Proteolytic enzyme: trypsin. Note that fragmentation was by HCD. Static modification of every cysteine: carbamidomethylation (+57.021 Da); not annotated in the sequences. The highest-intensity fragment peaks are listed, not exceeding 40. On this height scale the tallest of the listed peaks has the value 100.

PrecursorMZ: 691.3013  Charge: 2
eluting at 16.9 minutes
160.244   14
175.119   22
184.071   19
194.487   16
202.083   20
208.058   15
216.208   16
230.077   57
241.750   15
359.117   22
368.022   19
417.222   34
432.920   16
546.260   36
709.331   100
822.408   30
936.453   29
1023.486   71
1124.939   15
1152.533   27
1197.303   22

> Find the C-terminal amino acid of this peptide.
Arginine, R.

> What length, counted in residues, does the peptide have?
11 residues long.

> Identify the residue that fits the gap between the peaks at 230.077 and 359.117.
That is a gap of 129.040, so it matches glutamate (E) (residue mass 129.043).

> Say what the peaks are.
y1 175.119
a2 202.083
b2 230.077
b3 359.117
y3 417.222
y4 546.260
y5 709.331
y6 822.408
y7 936.453
y8 1023.486
y9 1152.533

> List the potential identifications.
NDESNIYENQR (near certain)